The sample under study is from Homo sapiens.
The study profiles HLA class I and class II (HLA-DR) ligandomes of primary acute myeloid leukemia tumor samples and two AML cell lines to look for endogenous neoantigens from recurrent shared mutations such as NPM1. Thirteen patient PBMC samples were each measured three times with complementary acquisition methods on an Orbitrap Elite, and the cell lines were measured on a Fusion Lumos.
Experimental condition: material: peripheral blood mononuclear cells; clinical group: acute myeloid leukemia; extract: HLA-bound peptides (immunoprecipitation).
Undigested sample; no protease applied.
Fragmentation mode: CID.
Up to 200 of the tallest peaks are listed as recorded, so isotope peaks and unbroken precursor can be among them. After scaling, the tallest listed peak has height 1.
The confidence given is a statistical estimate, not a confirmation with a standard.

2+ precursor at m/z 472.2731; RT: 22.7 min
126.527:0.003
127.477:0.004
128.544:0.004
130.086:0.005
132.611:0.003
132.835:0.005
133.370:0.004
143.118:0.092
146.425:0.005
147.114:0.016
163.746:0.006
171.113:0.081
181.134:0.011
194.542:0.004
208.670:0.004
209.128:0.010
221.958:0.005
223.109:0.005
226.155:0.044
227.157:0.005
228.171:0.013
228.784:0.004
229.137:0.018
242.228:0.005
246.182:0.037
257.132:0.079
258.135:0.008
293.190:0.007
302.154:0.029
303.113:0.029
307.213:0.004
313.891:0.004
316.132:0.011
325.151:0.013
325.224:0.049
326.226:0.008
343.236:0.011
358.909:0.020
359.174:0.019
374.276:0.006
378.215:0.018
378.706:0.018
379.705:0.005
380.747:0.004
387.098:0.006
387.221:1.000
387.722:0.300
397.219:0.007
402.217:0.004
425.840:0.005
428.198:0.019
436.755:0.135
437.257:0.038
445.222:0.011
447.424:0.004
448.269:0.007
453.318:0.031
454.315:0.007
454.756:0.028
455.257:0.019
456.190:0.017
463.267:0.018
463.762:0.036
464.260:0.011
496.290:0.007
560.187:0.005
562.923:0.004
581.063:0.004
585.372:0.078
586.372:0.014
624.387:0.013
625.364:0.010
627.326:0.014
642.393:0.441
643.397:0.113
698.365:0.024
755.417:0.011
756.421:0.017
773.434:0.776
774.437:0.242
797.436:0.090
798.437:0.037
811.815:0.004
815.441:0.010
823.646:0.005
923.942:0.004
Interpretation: AVMGNPKVK
Confidence in the match: very strong
Calculated mass: 942.5321 Da; Share of listed intensity explained: 89%; Bond coverage: 7 of 8; Neutral mass: 942.532 Da
Identified fragments: 130.086 [y1-NH3] | 143.118 [a2] | 147.114 [y1] | 171.113 [b2] | 226.155 [int PK] | 227.157 [int PK isotope] | 228.171 [y2-H2O] | 246.182 [y2] | 293.190 [y5 2+] | 302.154 [b3] | 303.113 [int MGN] | 325.224 [int PKV] | 326.226 [int PKV isotope] | 359.174 [b4] | 374.276 [y3] | 378.706 [y7-NH3 2+] | 387.221 [y7 2+] | 387.722 [y7 2+ isotope] | 397.219 [int GNPK] | 436.755 [y8 2+] | 437.257 [y8 2+ isotope] | 453.318 [y4-H2O] | 456.190 [b5-NH3] | 463.267 [precursor-H2O 2+] | 463.762 [precursor-NH3 2+] | 464.260 [precursor-NH3 2+ isotope] | 585.372 [y5] | 586.372 [y5 isotope] | 625.364 [y6-NH3] | 642.393 [y6] | 643.397 [y6 isotope] | 698.365 [b7] | 773.434 [y7] | 774.437 [y7 isotope] | 797.436 [b8] | 798.437 [b8 isotope]